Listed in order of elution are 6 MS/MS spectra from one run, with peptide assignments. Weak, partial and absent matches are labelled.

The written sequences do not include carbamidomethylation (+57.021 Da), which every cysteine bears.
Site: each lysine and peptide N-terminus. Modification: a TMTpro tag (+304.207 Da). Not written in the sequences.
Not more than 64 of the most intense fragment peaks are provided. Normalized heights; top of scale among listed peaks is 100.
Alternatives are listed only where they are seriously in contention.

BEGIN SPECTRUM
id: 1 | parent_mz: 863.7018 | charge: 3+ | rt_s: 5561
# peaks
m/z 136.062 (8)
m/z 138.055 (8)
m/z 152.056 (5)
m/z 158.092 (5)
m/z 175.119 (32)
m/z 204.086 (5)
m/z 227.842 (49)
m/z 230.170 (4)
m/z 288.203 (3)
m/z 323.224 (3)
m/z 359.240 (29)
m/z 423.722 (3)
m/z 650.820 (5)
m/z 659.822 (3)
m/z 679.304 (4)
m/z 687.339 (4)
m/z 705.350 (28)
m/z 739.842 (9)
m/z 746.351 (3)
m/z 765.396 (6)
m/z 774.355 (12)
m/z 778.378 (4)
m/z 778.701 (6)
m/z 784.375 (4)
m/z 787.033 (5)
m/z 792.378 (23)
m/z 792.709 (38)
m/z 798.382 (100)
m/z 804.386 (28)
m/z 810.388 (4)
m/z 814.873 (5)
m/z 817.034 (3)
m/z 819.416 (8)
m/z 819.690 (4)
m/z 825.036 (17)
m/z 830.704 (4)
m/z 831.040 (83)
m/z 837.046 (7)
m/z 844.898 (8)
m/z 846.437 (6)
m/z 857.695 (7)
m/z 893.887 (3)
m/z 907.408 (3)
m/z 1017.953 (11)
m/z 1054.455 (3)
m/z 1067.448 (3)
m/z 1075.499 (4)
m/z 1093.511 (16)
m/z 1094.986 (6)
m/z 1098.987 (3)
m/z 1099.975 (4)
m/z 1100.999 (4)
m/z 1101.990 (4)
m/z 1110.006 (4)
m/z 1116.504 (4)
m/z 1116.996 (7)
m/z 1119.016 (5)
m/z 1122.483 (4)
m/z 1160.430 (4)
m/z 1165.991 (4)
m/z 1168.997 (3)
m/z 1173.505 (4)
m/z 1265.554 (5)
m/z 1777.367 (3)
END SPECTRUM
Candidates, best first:
* NS[Phospho]SRDS[Phospho]GRGDSVSDSGSDALR	50%
* NSS[Phospho]RDS[Phospho]GRGDSVSDSGSDALR	40%
The site of the modification is ambiguous.
Fragment assignments (best match): 831.040 parent-H3PO4+++; 175.119 y1; 359.240 y3; 705.350 y7; 1093.511 y11; 774.355 y16-H3PO4++; 739.842 y15++; 857.695 parent-H2O+++; 846.437 b5-H3PO4; 1265.554 y13; 158.092 y1-NH3; 1075.499 y11-H2O; 687.339 y7-H2O; 288.203 y2; 893.887 b14-H3PO4++; 423.722 b5-H3PO4++; 907.408 y9

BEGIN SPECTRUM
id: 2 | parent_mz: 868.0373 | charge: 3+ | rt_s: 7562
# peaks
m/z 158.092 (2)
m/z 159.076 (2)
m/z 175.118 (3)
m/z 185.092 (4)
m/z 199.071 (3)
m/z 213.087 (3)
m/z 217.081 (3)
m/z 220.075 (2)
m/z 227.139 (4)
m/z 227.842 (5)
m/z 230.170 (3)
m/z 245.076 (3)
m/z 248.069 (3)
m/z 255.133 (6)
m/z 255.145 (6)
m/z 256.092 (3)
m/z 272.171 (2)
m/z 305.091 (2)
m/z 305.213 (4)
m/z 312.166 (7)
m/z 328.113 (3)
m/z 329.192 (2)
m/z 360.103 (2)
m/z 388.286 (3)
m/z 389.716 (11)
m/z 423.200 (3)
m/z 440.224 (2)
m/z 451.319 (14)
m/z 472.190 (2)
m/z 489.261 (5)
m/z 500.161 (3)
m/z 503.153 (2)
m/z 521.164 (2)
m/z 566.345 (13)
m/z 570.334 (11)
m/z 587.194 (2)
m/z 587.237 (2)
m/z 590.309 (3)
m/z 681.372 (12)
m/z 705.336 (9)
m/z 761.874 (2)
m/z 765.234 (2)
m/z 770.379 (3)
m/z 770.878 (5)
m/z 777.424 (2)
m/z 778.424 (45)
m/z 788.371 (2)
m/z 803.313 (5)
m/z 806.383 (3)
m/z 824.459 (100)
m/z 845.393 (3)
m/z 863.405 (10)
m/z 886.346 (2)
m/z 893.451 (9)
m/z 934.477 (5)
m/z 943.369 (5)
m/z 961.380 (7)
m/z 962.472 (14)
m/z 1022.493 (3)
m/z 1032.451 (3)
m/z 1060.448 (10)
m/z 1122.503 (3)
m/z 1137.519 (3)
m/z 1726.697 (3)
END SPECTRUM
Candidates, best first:
* S[Phospho]DTDTGVCSGTDEDPDDK	95%
Fragment assignments: 778.424 y4; 962.472 b7-H3PO4; 451.319 y1; 566.345 y2; 681.372 y3; 389.716 y4++; 863.405 b6-H3PO4; 1060.448 b7; 893.451 y5; 705.336 b4-H3PO4; 961.380 b6; 803.313 b4; 489.261 b2-H3PO4; 943.369 b6-H2O; 305.213 tag ion; 185.092 internal DP-CO; 217.081 internal DT; 1122.503 b8-H3PO4; 328.113 internal DPD; 806.383 b5-H3PO4; 213.087 internal DP; 248.069 internal CS; 245.076 internal DE; 1022.493 y6; 590.309 b3-H3PO4; 1032.451 a7; 1137.519 y7; 199.071 internal DT-H2O; 1726.697 b14-H3PO4; 886.346 b5-H2O; 360.103 internal DED; 587.237 b2; 305.091 internal CSG; 159.076 internal TG; 220.075 internal CS-CO

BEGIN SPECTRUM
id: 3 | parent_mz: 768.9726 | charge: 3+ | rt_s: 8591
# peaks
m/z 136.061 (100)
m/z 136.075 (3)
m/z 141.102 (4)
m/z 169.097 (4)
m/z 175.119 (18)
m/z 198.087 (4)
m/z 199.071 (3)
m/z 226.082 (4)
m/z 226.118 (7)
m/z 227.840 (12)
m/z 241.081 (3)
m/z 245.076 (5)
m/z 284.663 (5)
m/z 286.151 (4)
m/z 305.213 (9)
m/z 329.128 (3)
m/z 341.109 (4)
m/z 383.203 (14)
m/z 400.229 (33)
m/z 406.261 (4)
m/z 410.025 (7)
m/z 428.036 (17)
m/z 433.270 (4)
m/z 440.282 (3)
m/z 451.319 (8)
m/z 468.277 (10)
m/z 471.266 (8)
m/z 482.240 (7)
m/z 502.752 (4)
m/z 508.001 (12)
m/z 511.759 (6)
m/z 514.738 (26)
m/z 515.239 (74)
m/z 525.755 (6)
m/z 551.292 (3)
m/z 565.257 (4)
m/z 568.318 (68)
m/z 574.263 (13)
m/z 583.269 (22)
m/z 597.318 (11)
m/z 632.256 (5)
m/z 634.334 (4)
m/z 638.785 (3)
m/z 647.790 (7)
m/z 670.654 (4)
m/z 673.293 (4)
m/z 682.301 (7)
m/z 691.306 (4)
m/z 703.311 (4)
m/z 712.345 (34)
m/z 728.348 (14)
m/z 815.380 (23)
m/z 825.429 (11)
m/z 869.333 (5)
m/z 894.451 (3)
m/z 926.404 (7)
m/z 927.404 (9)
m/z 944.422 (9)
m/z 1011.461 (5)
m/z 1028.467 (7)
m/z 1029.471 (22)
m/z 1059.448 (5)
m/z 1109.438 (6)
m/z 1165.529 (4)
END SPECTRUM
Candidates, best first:
* YEDLS[Phospho]S[Phospho]SDESCPAPQR	45%
* YEDLS[Phospho]SS[Phospho]DESCPAPQR	35%
* YEDLSS[Phospho]S[Phospho]DESCPAPQR	20%
The site of the modification is ambiguous.
Fragment assignments (best match): 568.318 y5; 712.345 b3; 400.229 y3; 815.380 y7; 175.119 y1; 383.203 y3-NH3; 728.348 y6; 825.429 b4; 597.318 b2; 468.277 b1; 927.404 y8-NH3; 944.422 y8; 305.213 tag ion; 471.266 y4; 926.404 y8-H2O; 1059.448 y9; 284.663 y5++; 286.151 y2-NH3; 136.075 immonium Y; 551.292 y5-NH3; 894.451 b5-H3PO4; 329.128 internal CPA; 440.282 a1

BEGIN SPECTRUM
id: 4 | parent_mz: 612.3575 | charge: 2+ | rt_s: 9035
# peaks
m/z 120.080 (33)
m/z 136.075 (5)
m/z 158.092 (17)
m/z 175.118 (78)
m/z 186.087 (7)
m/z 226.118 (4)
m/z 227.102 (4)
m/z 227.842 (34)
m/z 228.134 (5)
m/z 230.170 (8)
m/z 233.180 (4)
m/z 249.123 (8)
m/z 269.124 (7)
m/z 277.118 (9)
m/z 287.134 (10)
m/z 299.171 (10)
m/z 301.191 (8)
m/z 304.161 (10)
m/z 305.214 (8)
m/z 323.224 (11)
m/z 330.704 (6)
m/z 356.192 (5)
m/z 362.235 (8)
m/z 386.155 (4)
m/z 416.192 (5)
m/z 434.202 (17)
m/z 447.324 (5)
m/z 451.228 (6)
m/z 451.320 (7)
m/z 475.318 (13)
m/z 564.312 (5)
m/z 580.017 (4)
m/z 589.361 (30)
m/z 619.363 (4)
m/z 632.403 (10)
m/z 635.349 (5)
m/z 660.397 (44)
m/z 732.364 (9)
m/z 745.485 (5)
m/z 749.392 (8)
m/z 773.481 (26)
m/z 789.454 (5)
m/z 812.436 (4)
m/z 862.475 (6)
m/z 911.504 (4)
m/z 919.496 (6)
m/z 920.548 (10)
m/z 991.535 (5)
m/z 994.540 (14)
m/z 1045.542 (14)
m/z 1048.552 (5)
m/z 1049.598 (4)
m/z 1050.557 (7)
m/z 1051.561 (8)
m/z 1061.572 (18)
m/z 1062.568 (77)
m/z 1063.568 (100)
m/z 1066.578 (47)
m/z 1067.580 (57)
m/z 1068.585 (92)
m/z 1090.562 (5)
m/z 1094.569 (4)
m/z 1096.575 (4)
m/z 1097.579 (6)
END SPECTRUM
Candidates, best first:
* GINAIFER	99%
Fragment assignments: 175.118 y1; 660.397 b4; 120.080 immonium F; 589.361 b3; 773.481 b5; 434.202 y3-NH3; 158.092 y1-NH3; 475.318 b2; 287.134 y2-NH3; 304.161 y2; 920.548 b6; 632.403 a4; 299.171 internal INA; 732.364 y6-NH3; 362.235 b1; 749.392 y6; 305.214 tag ion; 862.475 y7; 451.228 y3; 745.485 a5; 564.312 y4; 447.324 a2; 635.349 y5; 1049.598 b7

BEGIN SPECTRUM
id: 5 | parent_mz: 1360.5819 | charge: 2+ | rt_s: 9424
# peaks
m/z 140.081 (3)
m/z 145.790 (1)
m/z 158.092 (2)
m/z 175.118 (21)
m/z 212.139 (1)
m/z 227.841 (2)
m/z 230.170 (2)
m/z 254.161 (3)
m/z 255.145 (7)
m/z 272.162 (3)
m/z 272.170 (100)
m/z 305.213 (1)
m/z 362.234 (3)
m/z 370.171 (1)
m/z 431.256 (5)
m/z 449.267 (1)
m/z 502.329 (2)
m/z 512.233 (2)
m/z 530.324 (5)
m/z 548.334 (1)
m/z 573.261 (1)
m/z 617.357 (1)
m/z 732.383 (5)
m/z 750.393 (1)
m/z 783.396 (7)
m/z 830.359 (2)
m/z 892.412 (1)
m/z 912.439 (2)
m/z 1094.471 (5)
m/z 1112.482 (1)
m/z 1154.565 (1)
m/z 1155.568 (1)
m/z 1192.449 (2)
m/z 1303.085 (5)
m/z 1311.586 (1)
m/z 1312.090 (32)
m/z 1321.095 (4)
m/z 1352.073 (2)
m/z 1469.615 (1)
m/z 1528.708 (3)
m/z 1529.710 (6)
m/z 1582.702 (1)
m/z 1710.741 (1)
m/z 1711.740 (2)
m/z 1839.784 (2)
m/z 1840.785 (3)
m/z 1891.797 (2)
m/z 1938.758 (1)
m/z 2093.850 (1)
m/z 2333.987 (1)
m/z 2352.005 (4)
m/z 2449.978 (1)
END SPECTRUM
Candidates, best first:
* GSVS[Phospho]DCSDGTSELEEPLGEDPR	85%
* GS[Phospho]VSDCSDGTSELEEPLGEDPR	5%
The site of the modification is ambiguous.
Fragment assignments (best match): 272.170 y2; 175.118 y1; 783.396 y7; 255.145 y2-NH3; 1529.710 y14 13C; 431.256 b2-H2O; 1094.471 b8-H3PO4; 530.324 b3-H2O; 732.383 b5-H3PO4; 1528.708 y14; 1840.785 b15-H3PO4 13C; 254.161 y2-H2O; 362.234 b1; 158.092 y1-NH3; 912.439 y8; 1352.073 parent-NH3++; 1192.449 b8; 830.359 b5; 1711.740 b14-H3PO4 13C; 1839.784 b15-H3PO4; 512.233 internal PLGED; 305.213 tag ion; 1155.568 y10 13C; 449.267 b2; 1710.741 b14-H3PO4; 617.357 b4-H3PO4; 1311.586 parent-H3PO4++; 370.171 y3-NH3; 1154.565 y10; 573.261 y5; 548.334 b3; 892.412 b6-H3PO4

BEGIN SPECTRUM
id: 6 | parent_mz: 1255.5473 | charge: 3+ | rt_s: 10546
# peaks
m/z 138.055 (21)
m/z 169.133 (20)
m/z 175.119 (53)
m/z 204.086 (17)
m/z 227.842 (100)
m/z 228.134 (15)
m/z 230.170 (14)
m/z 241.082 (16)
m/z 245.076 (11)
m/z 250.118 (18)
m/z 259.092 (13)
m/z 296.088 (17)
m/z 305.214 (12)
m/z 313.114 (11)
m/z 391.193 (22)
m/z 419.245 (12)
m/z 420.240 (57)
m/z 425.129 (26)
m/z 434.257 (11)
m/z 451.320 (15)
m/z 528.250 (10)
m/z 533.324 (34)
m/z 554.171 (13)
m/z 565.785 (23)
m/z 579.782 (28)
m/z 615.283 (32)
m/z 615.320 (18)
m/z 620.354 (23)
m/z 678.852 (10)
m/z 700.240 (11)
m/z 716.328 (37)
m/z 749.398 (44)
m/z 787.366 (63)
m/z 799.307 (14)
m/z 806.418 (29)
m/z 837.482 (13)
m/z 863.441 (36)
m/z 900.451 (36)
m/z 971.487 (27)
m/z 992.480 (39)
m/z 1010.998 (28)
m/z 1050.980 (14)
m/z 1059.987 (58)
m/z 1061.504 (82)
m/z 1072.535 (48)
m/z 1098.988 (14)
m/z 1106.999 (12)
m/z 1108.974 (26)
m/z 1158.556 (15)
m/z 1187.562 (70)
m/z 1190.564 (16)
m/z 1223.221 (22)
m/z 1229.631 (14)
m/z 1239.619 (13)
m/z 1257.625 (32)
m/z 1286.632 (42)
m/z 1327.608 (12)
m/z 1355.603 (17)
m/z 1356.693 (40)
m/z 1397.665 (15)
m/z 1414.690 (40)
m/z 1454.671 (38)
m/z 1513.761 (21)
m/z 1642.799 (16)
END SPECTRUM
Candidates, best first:
* DISEGGES[Phospho]PVVQS[Phospho]DEEEVQVDTALATSHTDR	99%
Fragment assignments: 1061.504 b8-H3PO4; 1187.562 y11; 787.366 y7; 420.240 b1; 175.119 y1; 1072.535 y10; 749.398 b4; 1286.632 y12; 1414.690 y13; 1356.693 b11-H3PO4; 992.480 b7; 1454.671 b11; 716.328 y6; 863.441 b6; 900.451 y8; 533.324 b2; 615.283 y5; 1257.625 b10-H3PO4; 806.418 b5; 971.487 y9; 620.354 b3; 391.193 y3; 1513.761 y14; 1355.603 b10; 241.082 internal EE-H2O; 1642.799 y15; 228.134 internal VQ; 1158.556 b9-H3PO4; 1397.665 y13-NH3; 259.092 internal EE; 1327.608 a10; 305.214 tag ion; 1106.999 y20-H3PO4++; 245.076 internal DE; 528.250 y4

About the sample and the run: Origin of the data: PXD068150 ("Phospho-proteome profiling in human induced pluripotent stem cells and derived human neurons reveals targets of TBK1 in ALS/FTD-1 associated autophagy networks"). Taxon: Homo sapiens. Recorded for this sample: method: TMTpro 18-plex, Orbitrap HCD MS2. Digestion of the proteins employed trypsin. Fragmentation technique: HCD.